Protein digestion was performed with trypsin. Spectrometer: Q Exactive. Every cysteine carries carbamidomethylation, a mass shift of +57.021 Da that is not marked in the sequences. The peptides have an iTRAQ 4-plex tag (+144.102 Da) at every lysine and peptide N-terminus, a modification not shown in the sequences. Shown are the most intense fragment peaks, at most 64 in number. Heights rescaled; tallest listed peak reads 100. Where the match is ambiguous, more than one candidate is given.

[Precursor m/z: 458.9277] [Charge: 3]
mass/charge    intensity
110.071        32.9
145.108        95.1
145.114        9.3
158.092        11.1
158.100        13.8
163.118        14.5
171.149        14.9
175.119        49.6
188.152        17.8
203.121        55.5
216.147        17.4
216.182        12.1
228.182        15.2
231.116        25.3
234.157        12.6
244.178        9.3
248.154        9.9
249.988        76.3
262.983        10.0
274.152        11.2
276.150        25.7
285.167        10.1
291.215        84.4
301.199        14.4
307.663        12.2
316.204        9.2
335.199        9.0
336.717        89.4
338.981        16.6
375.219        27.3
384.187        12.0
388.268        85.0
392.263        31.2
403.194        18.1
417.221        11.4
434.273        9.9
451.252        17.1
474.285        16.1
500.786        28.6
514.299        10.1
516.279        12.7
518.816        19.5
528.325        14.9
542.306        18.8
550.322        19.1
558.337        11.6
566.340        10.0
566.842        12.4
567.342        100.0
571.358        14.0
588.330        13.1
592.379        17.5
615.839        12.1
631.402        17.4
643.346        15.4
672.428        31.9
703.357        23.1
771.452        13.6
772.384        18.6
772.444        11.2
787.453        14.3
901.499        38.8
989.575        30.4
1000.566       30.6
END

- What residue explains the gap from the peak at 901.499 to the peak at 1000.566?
  The spacing comes out at 99.067. That corresponds to valine (V), residue mass 99.068.

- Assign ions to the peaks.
  y1 = 291.215 | y2 = 388.268 | y4++ = 301.199 | y5 = 672.428 | y5++ = 336.717 | y6 = 787.453 | y7 = 901.499 | y7++ = 451.252 | y8 = 1000.566 | y8++ = 500.786 | y9++ = 550.322 | b1 = 276.150 | b2 = 375.219 | b3 = 474.285 | b4 = 588.330 | b5 = 703.357 | a1 = 248.154 | int AGR = 285.167 | whole tag = 145.108

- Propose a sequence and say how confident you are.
  - MVVNDAGRPK | 99%